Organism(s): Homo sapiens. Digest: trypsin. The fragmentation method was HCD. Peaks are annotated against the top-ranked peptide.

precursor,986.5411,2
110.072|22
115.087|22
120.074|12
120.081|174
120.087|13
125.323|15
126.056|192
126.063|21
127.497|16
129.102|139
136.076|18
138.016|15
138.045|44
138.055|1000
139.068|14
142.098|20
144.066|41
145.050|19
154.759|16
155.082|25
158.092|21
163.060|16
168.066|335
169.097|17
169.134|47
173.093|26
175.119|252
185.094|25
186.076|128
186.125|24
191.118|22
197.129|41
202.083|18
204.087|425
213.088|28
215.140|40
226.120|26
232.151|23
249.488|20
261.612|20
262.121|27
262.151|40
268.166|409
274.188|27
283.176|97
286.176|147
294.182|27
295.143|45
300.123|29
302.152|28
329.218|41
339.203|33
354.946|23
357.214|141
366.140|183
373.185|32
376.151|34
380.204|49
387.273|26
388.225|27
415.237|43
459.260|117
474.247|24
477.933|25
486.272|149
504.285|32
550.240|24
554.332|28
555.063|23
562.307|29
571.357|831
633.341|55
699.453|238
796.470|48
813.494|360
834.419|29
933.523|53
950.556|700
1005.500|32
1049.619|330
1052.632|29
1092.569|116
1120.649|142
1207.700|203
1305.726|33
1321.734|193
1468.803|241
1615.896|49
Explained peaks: imm(H) 110.072, imm(F) 120.081, b2-H2O 155.082, y1-NH3 158.092, b2 173.093, y1 175.119, internal-PS 185.094, internal-TL-H2O 197.129, internal-NS 202.083, internal-TL 215.140, internal-FN 262.121, b3-H2O 268.166, y2 274.188, b3 286.176, internal-FF 295.143, a4 329.218, b4-H2O 339.203, b4 357.214, internal-HNK 380.204, y3 387.273, b5-H2O 486.272, b5 504.285, y5-NH3 554.332, y5 571.357, b6-H2O 633.341, y6 699.453, y7-NH3 796.470, y7 813.494, b8-H2O 834.419, y8-NH3 933.523, y8 950.556, b10-NH3 1005.500, y9 1049.619, y10 1120.649, y11 1207.700, y12 1321.734, y13 1468.803
Putative peptide: ATLAFFNSAVHNKPSLVR (prob. 99%)
Calculated monoisotopic mass: 1971.0690 Da
Precursor error: -0.7 ppm
Matched intensity: 58%
Protein: Cullin-associated NEDD8-dissociated protein 2 (CAND2, O75155)
Position in protein: 1030-1047
Neutral mass: 1971.068 Da
Order taken from the database: A1-T2, P14-S15